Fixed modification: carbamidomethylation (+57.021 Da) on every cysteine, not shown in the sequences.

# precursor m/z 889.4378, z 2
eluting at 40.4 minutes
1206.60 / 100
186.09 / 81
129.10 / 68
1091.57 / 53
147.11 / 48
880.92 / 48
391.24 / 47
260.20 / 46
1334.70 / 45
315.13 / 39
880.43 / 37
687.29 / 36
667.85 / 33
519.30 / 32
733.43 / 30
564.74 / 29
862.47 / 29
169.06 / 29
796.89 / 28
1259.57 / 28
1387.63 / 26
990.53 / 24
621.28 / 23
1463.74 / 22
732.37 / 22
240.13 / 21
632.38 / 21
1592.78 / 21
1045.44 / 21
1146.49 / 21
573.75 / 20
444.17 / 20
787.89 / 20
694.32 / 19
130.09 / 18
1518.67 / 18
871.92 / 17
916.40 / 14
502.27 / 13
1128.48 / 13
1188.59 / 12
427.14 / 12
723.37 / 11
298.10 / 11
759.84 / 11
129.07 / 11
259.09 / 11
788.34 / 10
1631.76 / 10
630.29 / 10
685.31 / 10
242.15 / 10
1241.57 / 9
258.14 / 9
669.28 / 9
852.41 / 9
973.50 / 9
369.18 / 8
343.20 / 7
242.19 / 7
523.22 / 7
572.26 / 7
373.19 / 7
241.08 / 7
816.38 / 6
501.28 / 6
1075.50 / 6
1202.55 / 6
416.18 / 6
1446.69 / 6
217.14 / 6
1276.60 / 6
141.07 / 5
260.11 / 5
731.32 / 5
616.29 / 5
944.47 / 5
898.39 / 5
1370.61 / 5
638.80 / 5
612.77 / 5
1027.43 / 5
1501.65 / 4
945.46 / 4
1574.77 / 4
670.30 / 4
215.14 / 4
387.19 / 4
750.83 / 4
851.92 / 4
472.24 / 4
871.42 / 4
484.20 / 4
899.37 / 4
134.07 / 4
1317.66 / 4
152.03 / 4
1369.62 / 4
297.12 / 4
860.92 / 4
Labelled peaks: {"y1-H2O": 129.10, "y1-NH3": 130.09, "y1": 147.11, "b2-NH3": 169.06, "b2": 186.09, "int(TL)": 215.14, "int(EK-H2O)": 240.13, "int(EE-H2O)": 241.08, "int(LQ)": 242.15, "y2-H2O": 242.19, "int(EK)": 258.14, "int(EE)": 259.09, "int(QM)": 260.11, "y2": 260.20, "b3-H2O": 297.12, "b3-NH3": 298.10, "b3": 315.13, "int(TLQ)": 343.20, "int(EEK-H2O)": 369.18, "int(EEK)": 387.19, "y3": 391.24, "a4": 416.18, "b4-NH3": 427.14, "b4": 444.17, "int(QETL)": 472.24, "y4-H2O": 501.28, "y4-NH3": 502.27, "y4": 519.30, "b9(2+)": 523.22, "b10-H2O(2+)": 564.74, "b5": 572.26, "b10(2+)": 573.75, "b11-H2O(2+)": 621.28, "b11(2+)": 630.29, "y5": 632.38, "y11(2+)": 667.85, "b6-H2O": 669.28, "b12-H2O(2+)": 685.31, "b6": 687.29, "b12(2+)": 694.32, "y12-H2O(2+)": 723.37, "y12(2+)": 732.37, "y6": 733.43, "b13-H2O(2+)": 750.83, "b13(2+)": 759.84, "y13-H2O(2+)": 787.89, "b7": 788.34, "y13(2+)": 796.89, "b14(2+)": 816.38, "y14-H2O(2+)": 851.92, "y14-NH3(2+)": 852.41, "y14(2+)": 860.92, "y7": 862.47, "p-H2O(2+)": 880.43, "p-NH3(2+)": 880.92, "b8-H2O": 898.39, "b8-NH3": 899.37, "b8": 916.40, "y8-NH3": 973.50, "y8": 990.53, "b9-H2O": 1027.43, "b9": 1045.44, "y9": 1091.57, "b10-H2O": 1128.48, "b10": 1146.49, "y10-H2O": 1188.59, "y10": 1206.60, "b11-H2O": 1241.57, "b11": 1259.57, "y11-NH3": 1317.66, "y11": 1334.70, "b12-H2O": 1369.62, "b12-NH3": 1370.61, "b12": 1387.63, "y12": 1463.74, "b13-NH3": 1501.65, "b13": 1518.67, "y13-H2O": 1574.77, "y13": 1592.78, "b14": 1631.76}
Interpretation: GQEEKDTQETLQMLK (almost certain, 99%)
PTMs: none | Formula: C73H124N20O29S | Theoretical neutral mass: 1776.8564 Da | Bond coverage: 14 of 14 | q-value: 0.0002

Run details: The protease here was trypsin. Mass spectrometer Orbitrap Exploris 480, fragmentation HCD.